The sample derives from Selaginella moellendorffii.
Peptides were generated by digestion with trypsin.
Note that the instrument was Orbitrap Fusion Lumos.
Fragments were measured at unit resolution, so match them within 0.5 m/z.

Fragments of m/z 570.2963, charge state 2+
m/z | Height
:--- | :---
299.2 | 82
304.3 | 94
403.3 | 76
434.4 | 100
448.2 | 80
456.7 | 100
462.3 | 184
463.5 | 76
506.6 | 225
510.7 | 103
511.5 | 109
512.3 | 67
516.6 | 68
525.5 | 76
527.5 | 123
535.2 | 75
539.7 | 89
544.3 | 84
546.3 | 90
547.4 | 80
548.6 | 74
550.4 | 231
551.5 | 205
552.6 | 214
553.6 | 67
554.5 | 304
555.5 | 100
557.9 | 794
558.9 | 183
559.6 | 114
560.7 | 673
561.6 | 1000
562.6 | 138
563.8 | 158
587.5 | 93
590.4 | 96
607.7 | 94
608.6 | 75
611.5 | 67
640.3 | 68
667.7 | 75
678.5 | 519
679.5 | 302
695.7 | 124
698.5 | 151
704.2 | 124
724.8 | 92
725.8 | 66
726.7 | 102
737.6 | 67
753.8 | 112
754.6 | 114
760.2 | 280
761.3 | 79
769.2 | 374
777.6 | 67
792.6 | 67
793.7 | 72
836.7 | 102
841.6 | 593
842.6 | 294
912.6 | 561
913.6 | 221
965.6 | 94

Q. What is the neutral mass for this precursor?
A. Neutral mass: 1138.578 Da; formula: (m/z − 1.00728) × 2.

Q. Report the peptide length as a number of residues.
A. It has 10 residues.

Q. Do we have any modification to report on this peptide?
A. No, none.

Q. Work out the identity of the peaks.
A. 561.6: precursor-H2O++; 841.6: y6+; 912.6: y7+; 678.5: y5+; 679.5: y5+ 13C; 842.6: y6+ 13C; 550.4: y4+; 506.6: y8++; 913.6: y7+ 13C; 462.3: b5+; 836.7: b8+; 434.4: a5+; 590.4: b6+; 304.3: y2+; 965.6: b9+; 299.2: b4+; 463.5: b5+ 13C; 403.3: y3+; 737.6: b7+

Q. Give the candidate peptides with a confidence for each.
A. AGVAYQFVER
Reliability: confident

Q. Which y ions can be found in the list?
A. y2, y3, y4, y5, y6, y7 and y8.

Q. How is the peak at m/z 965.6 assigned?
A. m/z 965.6 represents b9+, namely the first 9 residues (AGVAYQFVE), charge 1+.

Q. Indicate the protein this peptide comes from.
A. Peroxiredoxin-like 2A (SELMODRAFT_5316, D8SB19), residues 139 to 148.

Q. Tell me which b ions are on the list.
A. b4, b5, b6, b7, b8 and b9.